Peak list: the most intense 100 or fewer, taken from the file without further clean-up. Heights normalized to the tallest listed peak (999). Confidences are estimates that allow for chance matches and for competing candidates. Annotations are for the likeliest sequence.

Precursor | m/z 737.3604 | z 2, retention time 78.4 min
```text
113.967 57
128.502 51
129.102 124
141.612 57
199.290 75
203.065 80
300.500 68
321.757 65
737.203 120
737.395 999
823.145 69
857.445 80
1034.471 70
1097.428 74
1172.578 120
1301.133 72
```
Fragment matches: 857.445 -> y8 | 1172.578 -> y11 +TDV | 203.065 -> b2 +SD | 129.102 -> y1-H2O
Best match: SDVTDVNASHLTSK
Confidence: 0.60
Next best: none
Precursor neutral mass: 1472.706 Da

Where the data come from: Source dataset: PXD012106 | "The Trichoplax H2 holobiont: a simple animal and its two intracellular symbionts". Taxonomy: Trichoplax sp. H2. The sample: material: whole animals. Proteolysis was carried out with trypsin. Recorded with HCD fragmentation (instrument: Q Exactive).